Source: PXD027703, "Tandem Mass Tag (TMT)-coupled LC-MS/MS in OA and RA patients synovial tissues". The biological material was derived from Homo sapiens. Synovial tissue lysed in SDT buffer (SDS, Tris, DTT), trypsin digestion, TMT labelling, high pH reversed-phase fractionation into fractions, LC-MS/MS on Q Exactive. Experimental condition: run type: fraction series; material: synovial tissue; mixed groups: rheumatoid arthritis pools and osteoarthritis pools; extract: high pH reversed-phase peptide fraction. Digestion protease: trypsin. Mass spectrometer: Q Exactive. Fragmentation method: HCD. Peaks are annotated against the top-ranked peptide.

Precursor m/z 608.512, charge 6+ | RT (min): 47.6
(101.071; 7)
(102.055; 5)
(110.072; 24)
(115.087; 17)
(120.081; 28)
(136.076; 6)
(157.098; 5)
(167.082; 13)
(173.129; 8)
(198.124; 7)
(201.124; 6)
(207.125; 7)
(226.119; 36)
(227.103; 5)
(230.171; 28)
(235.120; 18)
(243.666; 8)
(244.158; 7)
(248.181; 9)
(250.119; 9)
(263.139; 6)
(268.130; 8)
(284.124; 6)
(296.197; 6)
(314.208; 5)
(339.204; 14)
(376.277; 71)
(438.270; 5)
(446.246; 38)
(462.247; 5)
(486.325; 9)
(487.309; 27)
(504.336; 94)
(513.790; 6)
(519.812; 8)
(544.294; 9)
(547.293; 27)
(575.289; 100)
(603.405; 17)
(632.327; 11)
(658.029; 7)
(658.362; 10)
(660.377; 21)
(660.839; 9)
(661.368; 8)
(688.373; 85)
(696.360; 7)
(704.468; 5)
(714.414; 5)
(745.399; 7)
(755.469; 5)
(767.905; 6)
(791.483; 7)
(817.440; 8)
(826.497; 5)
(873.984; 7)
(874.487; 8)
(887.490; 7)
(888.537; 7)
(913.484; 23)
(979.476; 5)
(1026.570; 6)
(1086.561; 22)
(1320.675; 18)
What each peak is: 376.277 y1 +K[TMT6plex], 504.336 y2 +Q, 603.405 y3 +V, 791.483 y5 +ST, 888.537 y6 +P, 446.246 b2 +[TMT6plex]-TD, 575.289 b3 +E, 688.373 b4 +L, 913.484 b6 +PQ, 1026.570 b7 +L, 486.325 y2-H2O, 487.309 y2-NH3, 244.158 y2-NH3²⁺, 547.293 a3, 660.377 a4, 173.129 internal-VT-CO, 198.124 internal-PQ-CO, 201.124 internal-VT, 207.125 internal-PH-CO, 226.119 internal-PQ, 227.103 internal-PE, 235.120 internal-PH, 284.124 internal-GPE, 296.197 internal-LVT-H2O, 314.208 internal-LVT, 339.204 internal-LPQ, 438.270 internal-PQLV, 462.247 internal-HPNL, 696.360 internal-PHPNLH, 101.071 immonium Q, 102.055 immonium E, 110.072 immonium H, 230.171 tag ion
Peptide matches: {"[TMT6plex]-TDELPQLVTLPHPNLHGPEILDVPSTVQK[TMT6plex]": "good, 90%"}
Modified residues: a TMT 6/10/11-plex tag on the N-terminus and a TMT 6/10/11-plex tag on K29; Monoisotopic mass: 3645.0183 Da; Cleavages seen: 10 of 28; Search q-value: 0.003; Protein match: Fibronectin (FN1, P02751); Protein positions: 2082-2110; Precursor neutral mass: 3645.028 Da; Stretches of unproven order: T1-D2, P5-Q6, V8-V23, S25-T26